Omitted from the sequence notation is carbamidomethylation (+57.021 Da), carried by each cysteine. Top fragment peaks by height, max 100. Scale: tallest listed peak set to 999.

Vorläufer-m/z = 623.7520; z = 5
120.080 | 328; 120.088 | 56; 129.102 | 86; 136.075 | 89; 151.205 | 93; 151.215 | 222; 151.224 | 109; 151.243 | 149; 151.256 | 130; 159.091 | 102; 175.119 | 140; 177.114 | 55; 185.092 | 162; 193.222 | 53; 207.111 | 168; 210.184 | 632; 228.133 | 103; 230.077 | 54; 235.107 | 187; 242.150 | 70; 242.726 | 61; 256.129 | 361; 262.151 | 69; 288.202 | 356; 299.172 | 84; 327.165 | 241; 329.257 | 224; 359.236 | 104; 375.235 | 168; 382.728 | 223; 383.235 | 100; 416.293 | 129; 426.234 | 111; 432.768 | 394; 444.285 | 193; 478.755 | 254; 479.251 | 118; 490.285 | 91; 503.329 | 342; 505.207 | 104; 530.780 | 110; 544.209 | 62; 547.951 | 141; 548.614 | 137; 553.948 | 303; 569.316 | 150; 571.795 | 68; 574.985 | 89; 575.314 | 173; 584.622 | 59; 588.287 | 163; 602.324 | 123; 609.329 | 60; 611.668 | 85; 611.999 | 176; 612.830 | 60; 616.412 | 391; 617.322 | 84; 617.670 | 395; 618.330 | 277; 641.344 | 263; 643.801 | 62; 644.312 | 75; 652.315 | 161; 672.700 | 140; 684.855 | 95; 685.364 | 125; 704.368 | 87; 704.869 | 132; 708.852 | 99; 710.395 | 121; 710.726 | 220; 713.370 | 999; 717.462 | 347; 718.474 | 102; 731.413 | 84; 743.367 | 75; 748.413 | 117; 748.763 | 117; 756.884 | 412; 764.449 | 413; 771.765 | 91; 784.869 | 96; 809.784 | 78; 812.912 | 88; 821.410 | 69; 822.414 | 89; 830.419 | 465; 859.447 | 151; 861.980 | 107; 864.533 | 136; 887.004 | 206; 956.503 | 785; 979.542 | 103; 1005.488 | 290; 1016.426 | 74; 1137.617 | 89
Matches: {"YAVQLINALIQDPAKELEDLIPKNHIR": 0.90}
Modified residues: none
Precursor error: -0.0 ppm
Matched intensity: 16%
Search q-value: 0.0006
Source protein: Ankyrin repeat and KH domain-containing protein 1 (ANKHD1, Q8IWZ3)
Protein positions: 1754-1780
Taxon: Homo sapiens
Residues whose order the peaks leave open: Y1-A2, V3-L5, A8-L9, Q11-D12, P13-I21, P22-H25
Ions assigned: 136.075 [imm. Y]; 175.119 [y1]; 207.111 [a2]; 235.107 [b2]; 288.202 [y2]; 382.728 [y6 2+]; 575.314 [b5]; 609.329 [y10-NH3 2+]; 672.700 [y17 3+]; 710.395 [y18 3+]; 710.726 [y18 3+ isotope]; 764.449 [y6]; 771.765 [y20 3+]; 809.784 [y21 3+]; 887.004 [y15 2+]

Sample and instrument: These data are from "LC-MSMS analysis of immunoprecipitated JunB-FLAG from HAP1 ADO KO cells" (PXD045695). Sample species: Homo sapiens. Conditions of this sample: strain: HAP1; material: cells; genotype: ADO knockout, transfected with JUNB-FLAG plasmid; health: chronic myelogenous leukemia derived cell line; treatment: non-targeting control siRNA; dose: 25 nM siRNA; medium: IMDM; extract: JUNB-FLAG immunoprecipitation (Flag-Trap), Arg-C digest. Acquired on Orbitrap Eclipse with HCD.